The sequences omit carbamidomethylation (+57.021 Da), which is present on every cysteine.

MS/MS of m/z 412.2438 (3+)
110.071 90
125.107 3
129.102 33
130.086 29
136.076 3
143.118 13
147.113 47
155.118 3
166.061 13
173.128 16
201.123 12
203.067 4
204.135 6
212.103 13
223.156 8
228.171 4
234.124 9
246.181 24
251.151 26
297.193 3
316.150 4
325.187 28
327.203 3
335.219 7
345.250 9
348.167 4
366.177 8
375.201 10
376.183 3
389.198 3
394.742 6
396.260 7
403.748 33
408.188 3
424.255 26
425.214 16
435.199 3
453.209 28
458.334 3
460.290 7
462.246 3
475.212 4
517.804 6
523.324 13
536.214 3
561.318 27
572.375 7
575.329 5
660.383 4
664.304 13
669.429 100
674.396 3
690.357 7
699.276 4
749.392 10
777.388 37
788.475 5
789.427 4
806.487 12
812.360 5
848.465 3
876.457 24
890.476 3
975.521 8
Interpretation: LSDIHPNIVVK
How sure: high
PTMs: none | Chemical formula: C56H95N15O16 | Calculated monoisotopic mass: 1233.7081 Da | Mass error: +1.2 ppm | Bonds covered: 10 of 10 | Measured neutral mass: 1233.710 Da
Peaks accounted for:
- 110.071: imm H
- 129.102: y1-H2O
- 130.086: y1-NH3
- 147.113: y1
- 173.128: y3^2
- 201.123: b2
- 203.067: internal SD
- 212.103: internal PN
- 223.156: internal IH-CO
- 228.171: y2-H2O
- 246.181: y2
- 251.151: internal IH
- 316.150: b3
- 325.187: internal PNI
- 327.203: internal NIV
- 335.219: y6^2
- 345.250: y3
- 366.177: internal DIH
- 389.198: b7^2
- 403.748: y7^2
- 424.255: internal PNIV
- 453.209: internal SDIH
- 458.334: y4
- 460.290: y8^2
- 462.246: internal IHPN
- 517.804: y9^2
- 523.324: internal PNIVV
- 561.318: y10^2
- 572.375: y5
- 669.429: y6
- 749.392: a7
- 777.388: b7
- 806.487: y7
- 890.476: b8
Likely co-fragmented peptide: GLIHIYCGDGK (3+), giving y2 204.135, y4 376.183, y5 536.214, y6 699.276, y7 812.360

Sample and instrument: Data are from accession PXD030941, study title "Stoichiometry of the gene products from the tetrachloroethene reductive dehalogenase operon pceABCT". This one is from Dehalobacter restrictus. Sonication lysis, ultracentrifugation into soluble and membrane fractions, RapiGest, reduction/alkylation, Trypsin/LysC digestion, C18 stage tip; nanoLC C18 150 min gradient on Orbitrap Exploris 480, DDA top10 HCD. Proteins were subjected to digestion with trypsin. Mass spectrometer Orbitrap Exploris 480, fragmentation HCD.